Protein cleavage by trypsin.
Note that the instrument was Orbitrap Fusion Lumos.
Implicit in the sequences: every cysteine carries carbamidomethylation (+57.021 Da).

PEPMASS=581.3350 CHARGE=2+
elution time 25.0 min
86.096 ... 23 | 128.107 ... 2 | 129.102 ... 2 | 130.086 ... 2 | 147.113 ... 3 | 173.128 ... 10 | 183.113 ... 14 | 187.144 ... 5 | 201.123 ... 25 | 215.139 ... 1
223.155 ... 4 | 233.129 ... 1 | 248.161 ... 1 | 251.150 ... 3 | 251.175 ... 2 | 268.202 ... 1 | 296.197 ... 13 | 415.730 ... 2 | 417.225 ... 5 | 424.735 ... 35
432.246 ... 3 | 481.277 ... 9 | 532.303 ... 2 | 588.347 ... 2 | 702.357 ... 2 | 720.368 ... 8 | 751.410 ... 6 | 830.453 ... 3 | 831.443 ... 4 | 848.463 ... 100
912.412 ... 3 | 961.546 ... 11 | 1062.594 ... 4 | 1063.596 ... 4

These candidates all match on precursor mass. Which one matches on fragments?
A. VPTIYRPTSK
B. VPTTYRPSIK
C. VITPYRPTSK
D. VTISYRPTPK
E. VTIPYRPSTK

Best fit: E
The b and y ion matches total 5 for A, 2 for B, 7 for C, 7 for D and 11 for E.

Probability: 0.99
Ion assignments: imm L/I at 86.096 | y1-18 at 129.102 | y1-17 at 130.086 | y1 at 147.113 | a2 at 173.128 | b2-18 at 183.113 | int TI-28 at 187.144 | b2 at 201.123 | int TI at 215.139 | y2 at 248.161 | b3-18 at 296.197 | y7-18^2 at 415.730 | int PYR at 417.225 | y7^2 at 424.735 | y4 at 432.246 | y8^2 at 481.277 | y5 at 588.347 | int PYRPST at 702.357 | y6 at 751.410 | y7-18 at 830.453 | y7-17 at 831.443 | y7 at 848.463 | y8 at 961.546 | y9 at 1062.594 | y9+i at 1063.596